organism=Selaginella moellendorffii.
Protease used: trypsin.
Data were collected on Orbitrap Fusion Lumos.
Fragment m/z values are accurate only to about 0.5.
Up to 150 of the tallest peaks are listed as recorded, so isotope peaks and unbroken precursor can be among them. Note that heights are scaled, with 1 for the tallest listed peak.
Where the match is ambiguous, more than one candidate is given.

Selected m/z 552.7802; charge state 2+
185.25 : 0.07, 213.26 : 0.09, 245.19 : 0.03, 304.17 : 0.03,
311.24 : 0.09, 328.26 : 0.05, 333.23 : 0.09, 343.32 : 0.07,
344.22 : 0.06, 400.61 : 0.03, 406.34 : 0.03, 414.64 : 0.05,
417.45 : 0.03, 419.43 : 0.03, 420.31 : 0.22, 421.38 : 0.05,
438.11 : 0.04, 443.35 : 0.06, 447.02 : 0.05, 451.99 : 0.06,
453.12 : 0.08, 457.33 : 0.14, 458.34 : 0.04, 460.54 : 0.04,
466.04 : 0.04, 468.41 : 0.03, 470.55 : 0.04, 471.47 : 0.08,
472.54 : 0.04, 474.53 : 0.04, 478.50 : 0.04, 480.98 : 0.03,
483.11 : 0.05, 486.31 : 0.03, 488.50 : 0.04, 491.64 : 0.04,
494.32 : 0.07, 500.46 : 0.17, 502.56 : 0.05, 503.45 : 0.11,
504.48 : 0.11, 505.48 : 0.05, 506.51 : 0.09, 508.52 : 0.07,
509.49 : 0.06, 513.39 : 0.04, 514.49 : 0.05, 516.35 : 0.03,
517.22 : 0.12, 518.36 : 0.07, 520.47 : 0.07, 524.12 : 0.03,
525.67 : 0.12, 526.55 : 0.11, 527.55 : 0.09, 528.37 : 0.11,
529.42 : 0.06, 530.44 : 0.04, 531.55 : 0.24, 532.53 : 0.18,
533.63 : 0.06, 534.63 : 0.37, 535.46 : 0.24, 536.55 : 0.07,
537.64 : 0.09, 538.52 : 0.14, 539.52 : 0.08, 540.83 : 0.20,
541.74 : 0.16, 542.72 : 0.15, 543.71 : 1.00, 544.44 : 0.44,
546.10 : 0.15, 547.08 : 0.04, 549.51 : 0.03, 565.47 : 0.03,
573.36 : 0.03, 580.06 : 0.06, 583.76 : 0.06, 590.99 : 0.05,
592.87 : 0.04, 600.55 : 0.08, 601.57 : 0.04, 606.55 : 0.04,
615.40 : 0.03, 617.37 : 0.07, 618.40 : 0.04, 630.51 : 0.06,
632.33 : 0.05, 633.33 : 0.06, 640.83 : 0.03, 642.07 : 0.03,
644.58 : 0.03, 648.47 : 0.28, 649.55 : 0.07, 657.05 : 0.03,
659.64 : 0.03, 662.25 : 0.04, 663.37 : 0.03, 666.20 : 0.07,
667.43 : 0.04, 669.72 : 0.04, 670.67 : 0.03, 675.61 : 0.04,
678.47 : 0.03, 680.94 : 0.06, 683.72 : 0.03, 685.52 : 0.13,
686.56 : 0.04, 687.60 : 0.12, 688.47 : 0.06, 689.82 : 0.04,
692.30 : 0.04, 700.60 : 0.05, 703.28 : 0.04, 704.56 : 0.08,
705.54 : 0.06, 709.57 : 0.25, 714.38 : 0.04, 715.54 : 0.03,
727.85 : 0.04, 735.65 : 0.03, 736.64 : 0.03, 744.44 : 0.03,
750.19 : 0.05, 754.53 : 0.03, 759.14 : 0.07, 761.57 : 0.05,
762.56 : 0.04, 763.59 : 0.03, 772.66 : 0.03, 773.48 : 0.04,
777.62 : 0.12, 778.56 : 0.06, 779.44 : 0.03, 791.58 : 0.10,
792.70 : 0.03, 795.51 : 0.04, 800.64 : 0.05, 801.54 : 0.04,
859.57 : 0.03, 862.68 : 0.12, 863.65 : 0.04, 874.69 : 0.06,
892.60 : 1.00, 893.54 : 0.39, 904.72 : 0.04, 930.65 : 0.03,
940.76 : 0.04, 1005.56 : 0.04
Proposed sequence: VLDEVESSAR, 99%
Modified residues: none
Chemical formula: C45H77N13O19
Calculated mass: 1103.5459 Da
Error: -0.0 ppm
Precursor neutral mass: 1103.546 Da
Order not fixed by the main ion series: V5-E6
Peak identities:
| m/z | ion |
|---|---|
| 185.25 | a2 |
| 213.26 | b2 |
| 328.26 | b3 |
| 333.23 | y3 |
| 420.31 | y4 |
| 421.38 | y4 M+1 |
| 457.33 | b4 |
| 458.34 | b4 M+1 |
| 503.45 | y9(2+) |
| 543.71 | p-H2O(2+) |
| 648.47 | y6 |
| 649.55 | y6 M+1 |
| 685.52 | b6 |
| 686.56 | b6 M+1 |
| 754.53 | b7-H2O |
| 777.62 | y7 |
| 778.56 | y7 M+1 |
| 859.57 | b8 |
| 892.60 | y8 |
| 893.54 | y8 M+1 |
| 930.65 | b9 |